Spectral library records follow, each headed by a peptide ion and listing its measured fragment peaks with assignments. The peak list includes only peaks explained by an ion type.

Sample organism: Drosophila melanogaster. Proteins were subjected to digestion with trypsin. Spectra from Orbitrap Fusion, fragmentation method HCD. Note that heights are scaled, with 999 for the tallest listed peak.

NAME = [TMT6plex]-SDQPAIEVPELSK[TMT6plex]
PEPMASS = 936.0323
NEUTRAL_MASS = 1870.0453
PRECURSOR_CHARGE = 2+
mz;int;Annotation
169.097;47;int PA
227.102;51;int PE
230.170;734;tag ion
244.093;43;int DQ
282.181;33;int PAI
289.207;49;a1
317.202;111;b1
376.275;281;y1
411.223;101;int PAIE
432.229;876;b2
463.307;214;y2
510.292;49;int PAIEV
532.292;171;a3
560.287;495;b3
576.391;200;y3
657.340;102;b4
700.382;98;a5
705.433;43;y4
728.377;302;b5
802.486;999;y5
813.466;97;a6
841.461;221;b6
901.555;183;y6
927.027;32;precursor-H2O²⁺
927.522;52;precursor-NH3²⁺
942.510;69;a7
970.504;592;b7
1012.587;40;y7-H2O
1030.597;149;y7
1041.575;48;a8
1069.571;259;b8
1143.690;56;y8
1214.718;36;y9
1311.770;146;y10
1422.803;40;y11-NH3
Certainty: 99%

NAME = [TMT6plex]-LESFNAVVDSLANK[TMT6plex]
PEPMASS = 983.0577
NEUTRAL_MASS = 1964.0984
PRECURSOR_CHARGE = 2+
mz;int;Annotation
230.170;999;tag ion
315.259;158;a1
343.254;288;b1
376.275;309;y1
444.301;67;a2
472.296;205;b2
490.318;151;y2
531.333;210;a3
559.328;128;b3
561.355;150;y3
674.438;49;y4
678.401;69;a4
706.396;92;b4
761.471;267;y5
820.440;211;b5
863.481;48;a6
876.498;117;y6
891.477;259;b6
974.548;53;precursor-NH3²⁺
975.567;121;y7
990.544;208;b7
1074.634;61;y8
1089.611;70;b8
1204.638;153;b9
1259.715;47;y10
1291.672;55;b10
Certainty: 99%

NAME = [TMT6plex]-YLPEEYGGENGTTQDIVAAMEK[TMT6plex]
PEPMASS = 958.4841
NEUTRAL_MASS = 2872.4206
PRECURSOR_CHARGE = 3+
mz;int;Annotation
136.076;126;immonium Y
187.071;42;int GE
201.123;33;int DI-CO
226.082;54;int EN-H2O
227.102;36;int PE
229.118;33;int DI
230.113;96;int TQ
230.170;725;tag ion
244.092;178;int EN
255.108;43;int NGT-H2O
273.119;30;int NGT
345.140;194;int TQD
356.145;38;int PEE
357.176;56;int QDI
358.134;38;int GGEN
365.238;88;a1
376.275;575;y1
393.233;512;b1
446.187;31;int TTQD
478.322;144;a2
487.307;52;y2-H2O
505.317;486;y2
506.317;999;b2
636.358;505;y3
704.418;62;a4
707.395;583;y4
732.412;270;b4
778.432;776;y5
833.460;124;a5
861.455;614;b5
877.501;473;y6
990.584;96;y7
996.521;90;a6
1024.518;357;b6
1081.539;197;b7
1105.610;126;y8
1138.560;132;b8
1233.670;47;y9
1239.607;68;a9
1267.602;188;b9
1268.605;198;b9 M+1
1334.717;42;y10
1381.645;112;b10
1438.667;65;b11
1439.668;68;b11 M+1
1522.698;33;b12-NH3
Certainty: 99%

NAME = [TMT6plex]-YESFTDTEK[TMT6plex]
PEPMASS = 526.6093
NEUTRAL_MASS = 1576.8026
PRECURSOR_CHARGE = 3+
mz;int;Annotation
120.081;550;immonium F
136.076;19;immonium Y
189.087;80;int ES-CO
199.071;57;int ES-H2O
203.103;49;int TE-CO
213.087;24;int TE-H2O
217.082;104;int ES
230.170;357;tag ion
231.098;22;int TE
244.158;50;y2-H2O²⁺
352.195;43;y4-H2O²⁺
359.249;19;y1-NH3
365.239;69;a1
376.276;878;y1
393.234;180;b1
487.308;151;y2-H2O
494.281;108;a2
505.319;611;y2
522.276;535;b2
581.314;191;a3
588.356;36;y3-H2O
591.298;323;b3-H2O
606.367;386;y3
609.308;999;b3
703.383;129;y4-H2O
721.394;231;y4
728.383;282;a4
738.367;90;b4-H2O
756.377;341;b4
804.431;51;y5-H2O
822.442;54;y5
829.431;38;a5
839.415;67;b5-H2O
857.425;64;b5
954.442;23;b6-H2O
972.452;170;b6
1055.489;22;b7-H2O
Certainty: 99%

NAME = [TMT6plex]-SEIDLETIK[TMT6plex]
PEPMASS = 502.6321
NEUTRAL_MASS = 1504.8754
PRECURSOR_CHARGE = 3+
mz;int;Annotation
187.144;85;int TI-CO
201.124;30;int ID-CO
215.139;18;int TI
229.119;15;int ID
230.170;115;tag ion
243.134;18;int EI
245.184;11;y2²⁺
317.202;36;b1
359.249;15;y1-NH3
376.276;674;y1
418.250;40;a2
446.245;255;b2
489.360;265;y2
531.335;37;a3
541.319;10;b3-H2O
559.330;127;b3
572.398;14;y3-H2O
590.408;275;y3
656.347;17;b4-H2O
674.357;999;b4
701.441;72;y4-H2O
719.452;59;y4
759.447;27;a5
787.442;179;b5
888.490;21;a6
916.485;84;b6
999.522;40;b7-H2O
1017.533;11;b7
Certainty: 99%

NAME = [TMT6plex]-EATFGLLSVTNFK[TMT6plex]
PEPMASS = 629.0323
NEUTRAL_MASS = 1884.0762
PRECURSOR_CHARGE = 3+
mz;int;Annotation
120.081;71;immonium F
159.113;49;int SV-CO
171.113;33;int GL
183.113;40;int LS-H2O
187.108;24;int SV
201.123;42;int LS
216.098;36;int TN
230.170;186;tag ion
270.145;23;int SVT-H2O
288.155;23;int SVT
359.212;46;b1
376.275;360;y1
430.249;59;b2
503.302;35;a3
513.286;49;b3-H2O
523.343;337;y2
531.297;163;b3
620.360;65;y3-NH3
637.386;294;y3
650.370;33;a4
660.355;28;b4-H2O
678.365;123;b4
721.406;69;y4-NH3
735.387;999;b5
738.434;446;y4
820.476;188;y5-NH3
837.503;73;y5
848.471;677;b6
907.508;45;y6-NH3
924.534;119;y6
961.555;111;b7
1030.576;210;b8-H2O
1048.586;67;b8
Certainty: 99%